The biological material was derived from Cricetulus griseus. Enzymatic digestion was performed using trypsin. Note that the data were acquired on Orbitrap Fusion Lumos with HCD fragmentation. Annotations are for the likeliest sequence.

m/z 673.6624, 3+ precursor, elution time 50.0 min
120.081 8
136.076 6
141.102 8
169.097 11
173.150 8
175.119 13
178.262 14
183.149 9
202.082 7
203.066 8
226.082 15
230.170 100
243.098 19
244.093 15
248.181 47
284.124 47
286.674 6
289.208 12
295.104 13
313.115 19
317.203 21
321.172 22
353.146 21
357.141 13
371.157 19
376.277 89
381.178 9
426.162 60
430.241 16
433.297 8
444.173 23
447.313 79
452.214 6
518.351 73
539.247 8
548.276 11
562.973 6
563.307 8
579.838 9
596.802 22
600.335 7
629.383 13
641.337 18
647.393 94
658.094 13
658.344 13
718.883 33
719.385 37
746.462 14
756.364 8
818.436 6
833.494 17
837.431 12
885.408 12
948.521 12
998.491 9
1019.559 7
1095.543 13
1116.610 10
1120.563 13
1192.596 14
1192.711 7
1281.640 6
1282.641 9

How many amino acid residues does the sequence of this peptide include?
The peptide is 18 residues long.

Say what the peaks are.
whole tag (230.170), y4 (647.393), y1 (376.277), y2 (447.313), y3 (518.351), b4-H2O (426.162), PAD internal (284.124), b4 (444.173), SPAD internal (371.157), b2 (243.098), y6 (833.494), EN internal (244.093), EN-H2O internal (226.082), y5 (746.462), y4-H2O (629.383), b3 (357.141), y7 (948.521), PA internal (169.097), y9 (1116.610), b5-H2O (539.247), PA-CO internal (141.102), SD internal (203.066), NS internal (202.082), y8 (1019.559)

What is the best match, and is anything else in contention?
(ac)-AENSLSDGSPADSVEAAK(tmt) (prob. 99%)

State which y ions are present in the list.
y1, y2, y3, y4, y5, y6, y7, y8 and y9.

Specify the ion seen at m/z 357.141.
Peak at m/z 357.141, assigned b3: the first 3 residues (AEN), charge 1+.

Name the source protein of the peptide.
Nucleosome assembly protein 1-like 4 (Nap1l4, A0A8C2MEZ2), residues 2 to 19.

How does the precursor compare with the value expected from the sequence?
Calc. m/z 673.6620, error +0.5 ppm.